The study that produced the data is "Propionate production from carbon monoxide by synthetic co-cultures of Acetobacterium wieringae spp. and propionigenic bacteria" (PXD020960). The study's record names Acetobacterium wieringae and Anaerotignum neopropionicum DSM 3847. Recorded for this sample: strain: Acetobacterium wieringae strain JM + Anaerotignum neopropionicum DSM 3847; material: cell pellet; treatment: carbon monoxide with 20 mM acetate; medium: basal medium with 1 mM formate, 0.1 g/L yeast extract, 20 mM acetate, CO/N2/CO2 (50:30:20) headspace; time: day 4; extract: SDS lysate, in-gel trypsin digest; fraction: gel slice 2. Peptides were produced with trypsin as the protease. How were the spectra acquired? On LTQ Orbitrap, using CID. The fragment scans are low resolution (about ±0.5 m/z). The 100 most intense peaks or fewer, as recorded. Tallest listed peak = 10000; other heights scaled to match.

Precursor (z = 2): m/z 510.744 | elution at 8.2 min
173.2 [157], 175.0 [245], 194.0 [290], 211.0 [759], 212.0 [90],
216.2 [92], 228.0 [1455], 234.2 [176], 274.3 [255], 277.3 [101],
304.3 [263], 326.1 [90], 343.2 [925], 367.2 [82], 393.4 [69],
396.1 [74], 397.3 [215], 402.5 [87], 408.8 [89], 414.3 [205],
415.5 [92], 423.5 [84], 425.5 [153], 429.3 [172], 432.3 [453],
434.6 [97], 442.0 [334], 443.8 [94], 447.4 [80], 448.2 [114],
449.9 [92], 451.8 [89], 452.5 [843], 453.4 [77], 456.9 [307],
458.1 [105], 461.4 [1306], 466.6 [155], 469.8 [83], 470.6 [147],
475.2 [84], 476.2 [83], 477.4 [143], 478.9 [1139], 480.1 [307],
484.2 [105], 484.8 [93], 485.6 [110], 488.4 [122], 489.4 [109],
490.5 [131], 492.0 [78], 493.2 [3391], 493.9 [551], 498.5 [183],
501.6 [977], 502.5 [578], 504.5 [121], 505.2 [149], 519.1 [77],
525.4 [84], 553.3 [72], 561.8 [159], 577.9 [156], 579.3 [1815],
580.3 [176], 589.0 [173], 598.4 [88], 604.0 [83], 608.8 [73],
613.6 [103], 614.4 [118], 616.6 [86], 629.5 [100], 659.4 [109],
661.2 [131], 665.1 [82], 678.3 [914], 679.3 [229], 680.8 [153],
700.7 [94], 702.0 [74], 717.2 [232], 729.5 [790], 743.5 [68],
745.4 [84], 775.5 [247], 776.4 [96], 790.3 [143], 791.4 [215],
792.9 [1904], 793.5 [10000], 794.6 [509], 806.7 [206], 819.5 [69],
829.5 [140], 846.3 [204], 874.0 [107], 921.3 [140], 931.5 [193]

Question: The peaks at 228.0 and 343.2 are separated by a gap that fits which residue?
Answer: Subtraction gives 115.2, which matches the residue mass of aspartate (D) (115.0).

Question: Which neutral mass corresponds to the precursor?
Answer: First m/z − 1.00728, then × 2: 1019.473 Da.

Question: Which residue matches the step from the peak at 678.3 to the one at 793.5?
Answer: Between the peaks lies a gap of 115.2, matching aspartate (D), for which the residue mass is 115.0.

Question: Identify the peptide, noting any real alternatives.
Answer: VQDVM[Oxidation]QER
Confidence: confident, 99%

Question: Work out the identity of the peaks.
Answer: 175.0 -> y1, 211.0 -> b2-NH3, 228.0 -> b2, 304.3 -> y2, 343.2 -> b3, 397.3 -> y6++, 432.3 -> y3, 452.5 -> y7-H2O++, 461.4 -> y7++, 501.6 -> precursor-H2O++, 579.3 -> y4, 580.3 -> y4 M+1, 678.3 -> y5, 679.3 -> y5 M+1, 717.2 -> b6, 775.5 -> y6-H2O, 776.4 -> y6-H2O M+1, 793.5 -> y6, 794.6 -> y6 M+1, 846.3 -> b7

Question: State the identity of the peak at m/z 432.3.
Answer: The peak at m/z 432.3 belongs to y3, i.e. the last 3 residues (QER), charge 1+.